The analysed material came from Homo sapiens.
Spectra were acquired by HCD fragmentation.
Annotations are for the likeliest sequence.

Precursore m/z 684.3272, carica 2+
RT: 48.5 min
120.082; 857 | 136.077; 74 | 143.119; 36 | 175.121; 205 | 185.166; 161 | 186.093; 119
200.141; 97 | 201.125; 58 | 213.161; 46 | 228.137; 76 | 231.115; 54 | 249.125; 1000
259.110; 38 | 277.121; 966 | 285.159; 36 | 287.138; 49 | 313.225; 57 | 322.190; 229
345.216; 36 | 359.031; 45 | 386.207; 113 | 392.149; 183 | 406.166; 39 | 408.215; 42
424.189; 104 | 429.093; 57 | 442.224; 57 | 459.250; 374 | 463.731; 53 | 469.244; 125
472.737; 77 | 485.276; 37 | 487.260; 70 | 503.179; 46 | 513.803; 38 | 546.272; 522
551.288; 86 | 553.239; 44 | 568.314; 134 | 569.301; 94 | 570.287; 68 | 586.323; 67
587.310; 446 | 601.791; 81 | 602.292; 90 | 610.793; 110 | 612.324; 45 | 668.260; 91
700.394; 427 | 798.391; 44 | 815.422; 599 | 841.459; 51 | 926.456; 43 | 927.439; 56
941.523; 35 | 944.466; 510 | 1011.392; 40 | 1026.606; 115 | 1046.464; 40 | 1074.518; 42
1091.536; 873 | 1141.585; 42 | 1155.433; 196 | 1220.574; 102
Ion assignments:
175.121,y1+
322.190,y2+
459.250,y3+
587.310,y4+
700.394,y5+
815.422,y6+
408.215,y6++
944.466,y7+
472.737,y7++
1091.536,y8+
546.272,y8++
1220.574,y9+
610.793,y9++
277.121,b2+
424.189,b3+
553.239,b4+
668.260,b5+
1046.464,b8+
442.224,y3-NH3+
569.301,y4-H2O+
570.287,y4-NH3+
798.391,y6-NH3+
926.456,y7-H2O+
927.439,y7-NH3+
463.731,y7-H2O++
1074.518,y8-NH3+
601.791,y9-H2O++
259.110,b2-H2O+
249.125,a2+
392.149,int(FED)
406.166,int(EFE)
120.082,F immonium
602.292,y9-H2O++ isotope
Putative IDs:
1) FEFEDIQHFR 99%
Mods: none | Precursor mass error: +6.8 ppm | Matched intensity: 79% | Bond coverage: 9 of 9 | From protein: DENN domain-containing protein 2C (DENND2C, Q68D51) | Location: 272-281 | Protein's organism: Homo sapiens | Residues whose order the peaks leave open: none